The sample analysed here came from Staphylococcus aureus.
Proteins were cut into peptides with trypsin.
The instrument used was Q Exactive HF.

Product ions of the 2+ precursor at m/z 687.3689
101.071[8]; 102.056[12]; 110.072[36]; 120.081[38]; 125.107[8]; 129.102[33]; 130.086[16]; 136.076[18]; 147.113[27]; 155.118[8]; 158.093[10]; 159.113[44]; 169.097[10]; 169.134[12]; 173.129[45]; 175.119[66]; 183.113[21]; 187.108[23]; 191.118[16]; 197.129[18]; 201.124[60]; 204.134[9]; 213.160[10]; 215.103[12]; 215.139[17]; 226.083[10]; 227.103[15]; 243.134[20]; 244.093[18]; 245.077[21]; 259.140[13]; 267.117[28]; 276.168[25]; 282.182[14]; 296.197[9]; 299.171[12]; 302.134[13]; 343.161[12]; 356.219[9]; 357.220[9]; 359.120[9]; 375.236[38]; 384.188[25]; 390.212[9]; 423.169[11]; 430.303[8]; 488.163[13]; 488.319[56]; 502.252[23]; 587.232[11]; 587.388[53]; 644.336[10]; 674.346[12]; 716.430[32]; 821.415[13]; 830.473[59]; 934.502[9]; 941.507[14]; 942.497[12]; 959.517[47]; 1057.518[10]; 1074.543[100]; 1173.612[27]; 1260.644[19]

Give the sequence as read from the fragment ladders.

A precursor at m/z 687.3689 with charge 2+ means a neutral mass of 1372.723 Da.

y ions, from the C-terminus, starting at water plus a proton (19.018):
y1 175.119: +156.101 = R
y2 276.168: +101.049 = T
y3 375.236: +99.068 = V
y4 488.319: +113.083 = L/I
y5 587.388: +99.069 = V
y6 716.430: +129.042 = E
y7 830.473: +114.043 = N
y8 959.517: +129.044 = E
y9 1074.543: +115.026 = D
y10 1173.612: +99.069 = V
y11 1260.644: +87.032 = S
Final y -> MH+: 113.09 = L/I

Answer: the peptide is LSVDENEVIVTR, with calculated mass 1372.720 Da. These steps cannot tell L from I.

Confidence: confident
Fragment annotation: y1 175.119, y2 276.168, y3 375.236, y4 488.319, y5 587.388, y6 716.430, y7 830.473, y8 959.517, y9 1074.543, y10 1173.612, y11 1260.644, b2 201.124, y1-17 158.093, y2-17 259.140, y8-18 941.507, y8-17 942.497, y9-17 1057.518, b2-18 183.113, b3-18 282.182, a2 173.129, int. SV-28 159.113, int. SV-18 169.097, int. SV 187.108, int. VI 213.160, int. VD 215.103, int. EN-18 226.083, int. EN 244.093, int. DE 245.077, int. SVD 302.134, int. NEV 343.161, int. DEN 359.120, int. DENE 488.163, immonium E 102.056